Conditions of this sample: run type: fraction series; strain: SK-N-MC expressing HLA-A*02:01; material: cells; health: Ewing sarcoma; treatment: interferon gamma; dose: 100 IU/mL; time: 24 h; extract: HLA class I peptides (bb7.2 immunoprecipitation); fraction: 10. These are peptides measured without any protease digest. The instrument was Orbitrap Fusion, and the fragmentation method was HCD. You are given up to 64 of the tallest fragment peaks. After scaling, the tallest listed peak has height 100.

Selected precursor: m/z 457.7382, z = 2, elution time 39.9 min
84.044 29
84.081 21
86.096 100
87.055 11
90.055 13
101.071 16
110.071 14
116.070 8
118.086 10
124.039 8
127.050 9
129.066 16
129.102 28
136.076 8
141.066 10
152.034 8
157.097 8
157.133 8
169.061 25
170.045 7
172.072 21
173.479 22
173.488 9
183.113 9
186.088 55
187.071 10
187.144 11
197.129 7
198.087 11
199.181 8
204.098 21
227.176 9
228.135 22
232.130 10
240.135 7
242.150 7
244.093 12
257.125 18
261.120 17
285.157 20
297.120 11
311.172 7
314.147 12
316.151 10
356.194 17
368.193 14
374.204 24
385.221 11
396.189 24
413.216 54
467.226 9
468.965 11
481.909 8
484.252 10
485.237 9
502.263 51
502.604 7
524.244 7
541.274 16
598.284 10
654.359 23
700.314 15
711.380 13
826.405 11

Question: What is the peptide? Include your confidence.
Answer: GQAGVQIGNA [near certain]

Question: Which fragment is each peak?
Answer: 84.04 -> immonium Q-NH3 | 86.10 -> immonium L/I | 87.06 -> immonium N | 90.06 -> y1 | 101.07 -> immonium Q | 129.07 -> int AG | 129.10 -> int GV-CO | 157.10 -> int GV | 169.06 -> b2-NH3 | 172.07 -> int GN | 186.09 -> b2 | 187.07 -> y2-NH3 | 204.10 -> y2 | 228.14 -> int VQ | 242.15 -> int QI | 244.09 -> y3-NH3 | 257.13 -> b3 | 261.12 -> y3 | 285.16 -> int GVQ | 297.12 -> b4-NH3 | 314.15 -> b4 | 356.19 -> y4-H2O | 374.20 -> y4 | 385.22 -> a5 | 396.19 -> b5-NH3 | 413.22 -> b5 | 485.24 -> y5-NH3 | 502.26 -> y5 | 524.24 -> b6-NH3 | 541.27 -> b6 | 654.36 -> b7 | 711.38 -> b8